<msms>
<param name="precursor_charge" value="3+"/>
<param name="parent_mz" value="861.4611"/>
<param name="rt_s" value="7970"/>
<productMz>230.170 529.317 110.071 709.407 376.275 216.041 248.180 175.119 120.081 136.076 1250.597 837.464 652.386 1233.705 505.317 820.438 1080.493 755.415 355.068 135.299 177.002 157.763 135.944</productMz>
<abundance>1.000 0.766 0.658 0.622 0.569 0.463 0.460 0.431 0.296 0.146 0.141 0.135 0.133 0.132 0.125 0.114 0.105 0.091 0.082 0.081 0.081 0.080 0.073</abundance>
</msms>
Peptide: [TMT6plex]-K[TMT6plex]LDTTESVGIY[Phospho]QGFEK[TMT6plex] [99%]
Mods: a TMT 6/10/11-plex tag on the N-terminus, a TMT 6/10/11-plex tag on K1, phosphorylation on Y11 and a TMT 6/10/11-plex tag on K16; Elemental formula: C105[13C]12H188N22[15N]3O37P; Calculated mass: 2581.3649 Da; Share of listed intensity explained: 59%; From protein: Protein kinase C delta type (Prkcd, P28867); Location: 301-316; Taxon: Mus musculus; Observed mass: 2581.361 Da; Stretches of unproven order: K1-S7, G9-I10
Fragment ions:
intact tag: 230.170
y4: 709.407
y1: 376.275
imm(Y(ph)): 216.041
imm(F): 120.081
imm(Y): 136.076
y8: 1250.597
y5: 837.464
y3: 652.386
b7: 1233.705
y2: 505.317
y5-NH3: 820.438
y6: 1080.493

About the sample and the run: Sample from Mus musculus. Experimental condition: method: TMT labelled, phosphopeptide enrichment, LC-MS/MS; extract: phosphotyrosine enrichment. enzyme=trypsin. Method used for fragmentation: HCD.